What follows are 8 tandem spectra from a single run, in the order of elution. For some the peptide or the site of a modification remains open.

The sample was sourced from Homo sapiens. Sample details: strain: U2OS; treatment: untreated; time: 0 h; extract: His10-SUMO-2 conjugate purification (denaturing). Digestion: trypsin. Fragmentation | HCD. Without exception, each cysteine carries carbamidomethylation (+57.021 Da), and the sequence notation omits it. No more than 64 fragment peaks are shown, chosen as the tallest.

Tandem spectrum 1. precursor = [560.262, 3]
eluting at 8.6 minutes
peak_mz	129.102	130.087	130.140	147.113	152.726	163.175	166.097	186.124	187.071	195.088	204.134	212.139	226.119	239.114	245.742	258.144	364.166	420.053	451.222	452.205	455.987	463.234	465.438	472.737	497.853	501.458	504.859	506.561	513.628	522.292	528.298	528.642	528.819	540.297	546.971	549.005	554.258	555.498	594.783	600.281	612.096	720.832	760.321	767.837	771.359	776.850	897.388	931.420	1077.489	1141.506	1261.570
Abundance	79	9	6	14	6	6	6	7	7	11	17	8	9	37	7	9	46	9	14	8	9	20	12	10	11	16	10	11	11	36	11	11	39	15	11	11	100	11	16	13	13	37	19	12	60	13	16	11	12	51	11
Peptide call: HTGNKPFHCHVCGK (99%)
Formula: C71H107N25O19S2
Monoisotopic mass: 1677.7616 Da
Intensity explained: 55%
Labelled peaks: 129.102 = y1-H2O; 130.087 = y1-NH3; 147.113 = y1; 186.124 = y2-H2O; 204.134 = y2; 239.114 = b2; 364.166 = y3; 451.222 = b8-H2O 2+; 463.234 = y4; 554.258 = parent-H2O 3+; 720.832 = y12 2+; 760.321 = y6; 771.359 = y13 2+; 897.388 = y7; 1141.506 = y9

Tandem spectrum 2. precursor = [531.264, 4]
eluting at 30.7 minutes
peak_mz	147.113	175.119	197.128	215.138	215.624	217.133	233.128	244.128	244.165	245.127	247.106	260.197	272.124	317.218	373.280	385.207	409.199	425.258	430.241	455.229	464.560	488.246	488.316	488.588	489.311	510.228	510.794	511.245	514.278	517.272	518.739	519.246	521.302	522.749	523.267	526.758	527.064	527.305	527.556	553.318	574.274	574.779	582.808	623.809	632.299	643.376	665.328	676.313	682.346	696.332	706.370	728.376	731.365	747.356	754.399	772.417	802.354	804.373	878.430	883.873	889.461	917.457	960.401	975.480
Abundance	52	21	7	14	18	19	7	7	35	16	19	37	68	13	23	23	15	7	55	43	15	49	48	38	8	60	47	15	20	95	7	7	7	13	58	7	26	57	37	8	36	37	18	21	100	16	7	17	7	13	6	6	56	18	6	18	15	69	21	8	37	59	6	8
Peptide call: RPRYEDSDKPFVDSPASR (99%)
Formula: C91H140N28O31
Monoisotopic mass: 2121.0239 Da
Intensity explained: 36%
Labelled peaks: 175.119 = y1; 215.624 = y4 2+; 245.127 = y2-NH3; 409.199 = b6 2+; 430.241 = y4; 464.560 = b11 3+; 488.246 = y9 2+; 510.228 = b8 2+; 517.272 = y5; 526.758 = parent-H2O 4+; 574.274 = b9 2+; 574.779 = b9 2+ M+1; 632.299 = y6; 696.332 = b11 2+; 731.365 = y7; 878.430 = y8; 975.480 = y9

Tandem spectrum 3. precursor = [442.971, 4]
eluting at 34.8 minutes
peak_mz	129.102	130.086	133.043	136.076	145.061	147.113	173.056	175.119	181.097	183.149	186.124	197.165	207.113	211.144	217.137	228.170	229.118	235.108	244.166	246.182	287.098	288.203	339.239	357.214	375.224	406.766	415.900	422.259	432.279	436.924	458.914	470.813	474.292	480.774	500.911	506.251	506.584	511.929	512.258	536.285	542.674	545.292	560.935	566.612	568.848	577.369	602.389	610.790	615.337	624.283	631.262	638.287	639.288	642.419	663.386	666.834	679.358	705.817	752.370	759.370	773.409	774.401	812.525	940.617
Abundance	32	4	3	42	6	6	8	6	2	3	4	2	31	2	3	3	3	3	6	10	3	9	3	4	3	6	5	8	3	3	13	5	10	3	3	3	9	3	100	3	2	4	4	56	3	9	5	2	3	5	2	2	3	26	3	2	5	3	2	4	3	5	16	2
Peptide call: AYCERQ[Deamidated]GLSMRQIR (80%); AYCERQGLSMRQ[Deamidated]IR (15%)
Labelled peaks (best match): 133.043 = imm. C(cam); 136.076 = imm. Y; 175.119 = y1; 207.113 = a2; 235.108 = b2; 288.203 = y2; 415.900 = y10 3+; 458.914 = y11 3+; 480.774 = y8 2+; 512.258 = y12 3+; 536.285 = y9-H2O 2+; 545.292 = y9 2+; 566.612 = y13 3+; 679.358 = y11-NH3 2+; 759.370 = y12-NH3 2+; 773.409 = y6-NH3

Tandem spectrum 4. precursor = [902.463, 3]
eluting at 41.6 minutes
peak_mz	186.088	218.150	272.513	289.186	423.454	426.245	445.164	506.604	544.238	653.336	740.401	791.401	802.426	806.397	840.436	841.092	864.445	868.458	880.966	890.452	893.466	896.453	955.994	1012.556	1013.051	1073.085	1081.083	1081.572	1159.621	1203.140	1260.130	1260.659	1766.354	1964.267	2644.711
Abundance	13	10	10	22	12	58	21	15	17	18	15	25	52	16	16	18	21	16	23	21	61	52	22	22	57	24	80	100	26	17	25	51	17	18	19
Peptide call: NADSGVHLNRLQFQQQQNSIHAAK via the M+1 peak (40%); NADSGVHLNRLQFQ[Deamidated]QQQNSIHAAK (35%)
Labelled peaks (best match): 186.088 = b2; 218.150 = y2; 289.186 = y3; 426.245 = y4; 445.164 = b5; 544.238 = b6; 653.336 = b12 2+; 740.401 = y7; 840.436 = y22 3+; 868.458 = y8; 890.452 = y15-NH3 2+; 896.453 = parent-NH3 3+; 955.994 = y16 2+; 1012.556 = y17 2+; 1013.051 = y17 2+ M+1; 1081.083 = y18 2+; 1260.130 = y22 2+

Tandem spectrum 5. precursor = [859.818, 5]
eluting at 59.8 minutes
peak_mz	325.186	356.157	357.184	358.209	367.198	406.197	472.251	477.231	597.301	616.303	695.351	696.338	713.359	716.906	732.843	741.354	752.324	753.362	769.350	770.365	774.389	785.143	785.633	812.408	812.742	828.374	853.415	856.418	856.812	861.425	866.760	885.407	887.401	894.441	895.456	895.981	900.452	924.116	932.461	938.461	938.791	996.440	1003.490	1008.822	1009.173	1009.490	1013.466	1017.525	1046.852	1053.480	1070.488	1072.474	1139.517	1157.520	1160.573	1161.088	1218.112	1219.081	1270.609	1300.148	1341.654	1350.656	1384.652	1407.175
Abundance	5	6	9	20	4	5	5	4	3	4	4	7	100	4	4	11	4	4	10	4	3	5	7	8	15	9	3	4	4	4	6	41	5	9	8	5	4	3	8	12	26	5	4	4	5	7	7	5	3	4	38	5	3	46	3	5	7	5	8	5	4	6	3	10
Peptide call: IEYAKPTRLNVFKN[Deamidated]DQDTWDYTNPNLSGQGDPGSNPNK (40%); IEYAKPTRLNVFKNDQDTWDYTNPNLSGQGDPGSNPNK via the M+1 peak (30%); IEYAKPTRLN[Deamidated]VFKNDQDTWDYTNPNLSGQGDPGSNPNK (10%); IEYAKPTRLNVFKNDQ[Deamidated]DTWDYTNPNLSGQGDPGSNPNK (5%)
Labelled peaks (best match): 325.186 = int PNL; 356.157 = int PGSN; 357.184 = y7 2+; 358.209 = y3; 406.197 = b3; 472.251 = y4; 477.231 = b4; 597.301 = int PNLSGQ; 616.303 = y6; 695.351 = y7-H2O; 696.338 = y7-NH3; 713.359 = y7; 716.906 = b12 2+; 732.843 = y15-NH3 2+; 741.354 = y15 2+; 774.389 = b19 3+; 812.742 = b20 3+; 828.374 = y8; 856.418 = parent-NH3 5+; 885.407 = y9; 895.981 = b15 2+; 938.791 = b23 3+; 996.440 = y10-NH3; 1013.466 = y10; 1017.525 = b17 2+; 1046.852 = b26 3+; 1053.480 = y11-NH3; 1070.488 = y11; 1072.474 = y20-NH3 2+; 1139.517 = y12-H2O; 1157.520 = y12; 1161.088 = b19 2+; 1270.609 = y13; 1300.148 = b21 2+; 1341.654 = b22-H2O 2+; 1350.656 = b22 2+; 1384.652 = y14

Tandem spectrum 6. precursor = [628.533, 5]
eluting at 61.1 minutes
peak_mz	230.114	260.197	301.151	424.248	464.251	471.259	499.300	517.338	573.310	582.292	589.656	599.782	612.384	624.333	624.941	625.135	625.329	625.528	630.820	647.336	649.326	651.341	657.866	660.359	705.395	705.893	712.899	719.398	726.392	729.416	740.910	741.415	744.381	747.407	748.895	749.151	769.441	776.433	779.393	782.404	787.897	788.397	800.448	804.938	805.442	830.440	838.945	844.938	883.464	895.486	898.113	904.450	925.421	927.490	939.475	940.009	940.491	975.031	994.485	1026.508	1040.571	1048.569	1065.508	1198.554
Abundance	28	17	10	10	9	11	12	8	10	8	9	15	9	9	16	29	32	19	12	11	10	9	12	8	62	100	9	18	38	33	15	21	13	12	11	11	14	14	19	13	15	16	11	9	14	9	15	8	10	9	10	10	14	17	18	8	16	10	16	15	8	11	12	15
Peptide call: FDQKQELGRVIHLSNLPHSGYSDSAVLK (90%)
Formula: C139H220N40O43
Monoisotopic mass: 3137.6258 Da
Intensity explained: 29%
Labelled peaks: 260.197 = y2; 517.338 = y5; 582.292 = y11 2+; 624.941 = parent-H2O 5+; 625.135 = parent-NH3 5+; 630.820 = y12 2+; 657.866 = b11 2+; 719.398 = y7; 726.392 = b12 2+; 744.381 = y14 2+; 779.393 = y15-NH3 2+; 787.897 = y15 2+; 788.397 = y15 2+ M+1; 883.464 = b15 2+; 904.450 = y17-NH3 2+; 939.475 = y9; 940.009 = b16 2+; 1026.508 = y10; 1048.569 = b18-NH3 2+

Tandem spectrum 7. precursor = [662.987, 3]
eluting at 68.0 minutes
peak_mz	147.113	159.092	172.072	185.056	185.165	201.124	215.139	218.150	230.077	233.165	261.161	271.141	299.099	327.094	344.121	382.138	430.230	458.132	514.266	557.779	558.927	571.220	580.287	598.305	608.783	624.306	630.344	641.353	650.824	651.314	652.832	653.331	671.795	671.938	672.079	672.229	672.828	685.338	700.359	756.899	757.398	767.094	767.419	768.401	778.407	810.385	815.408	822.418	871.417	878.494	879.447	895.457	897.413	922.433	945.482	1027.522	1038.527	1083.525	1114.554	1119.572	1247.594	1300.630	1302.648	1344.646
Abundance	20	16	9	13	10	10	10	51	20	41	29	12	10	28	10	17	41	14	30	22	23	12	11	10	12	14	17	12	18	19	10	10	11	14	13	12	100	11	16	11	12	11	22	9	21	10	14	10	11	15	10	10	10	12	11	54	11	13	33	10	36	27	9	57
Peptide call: DNGGMLVWSPYHSIPDAK (99%)
Formula: C89H131N23O27S
Monoisotopic mass: 1985.9305 Da
Intensity explained: 41%
Labelled peaks: 147.113 = y1; 159.092 = imm. W; 172.072 = int NG; 201.124 = y2-NH3; 218.150 = y2; 230.077 = b2; 327.094 = b4-NH3; 344.121 = b4; 430.230 = y4; 458.132 = b5-NH3; 514.266 = y9 2+; 557.779 = y10 2+; 571.220 = b6-NH3; 630.344 = y6; 650.824 = y11 2+; 700.359 = y12 2+; 756.899 = y13 2+; 757.398 = y13 2+ M+1; 822.418 = y14 2+; 879.447 = y16 2+; 1027.522 = y9; 1114.554 = y10; 1300.630 = y11

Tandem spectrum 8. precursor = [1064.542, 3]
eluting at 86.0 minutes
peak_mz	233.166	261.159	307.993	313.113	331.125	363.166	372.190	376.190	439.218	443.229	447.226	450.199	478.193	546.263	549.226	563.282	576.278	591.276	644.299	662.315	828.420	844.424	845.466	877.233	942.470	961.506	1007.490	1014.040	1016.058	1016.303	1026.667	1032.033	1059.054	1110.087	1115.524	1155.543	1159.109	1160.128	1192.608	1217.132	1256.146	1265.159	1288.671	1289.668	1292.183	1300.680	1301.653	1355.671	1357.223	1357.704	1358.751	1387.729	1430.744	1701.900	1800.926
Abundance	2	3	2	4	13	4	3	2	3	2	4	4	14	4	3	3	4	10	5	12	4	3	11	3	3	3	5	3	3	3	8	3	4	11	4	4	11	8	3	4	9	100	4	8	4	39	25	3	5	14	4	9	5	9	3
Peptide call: DSQFLAPDVTSTQVNTVVSGALDRLHYEK via the M+1 peak (90%)
Formula: C139H220N38O48
Monoisotopic mass: 3189.5942 Da
Intensity explained: 67%
Labelled peaks: 233.166 = int FL-CO; 261.159 = int FL; 313.113 = b3-H2O; 331.125 = b3; 363.166 = int SQF; 439.218 = y3; 450.199 = a4; 478.193 = b4; 563.282 = a5; 576.278 = y4; 591.276 = b5; 644.299 = b6-H2O; 662.315 = b6; 845.466 = y6; 942.470 = y7-H2O; 1059.054 = y19 2+; 1159.109 = y21 2+; 1256.146 = y23-H2O 2+; 1265.159 = y23 2+; 1288.671 = y11; 1289.668 = y11 M+1; 1300.680 = y24 2+; 1357.223 = y25 2+; 1387.729 = y12; 1430.744 = y26 2+; 1701.900 = y15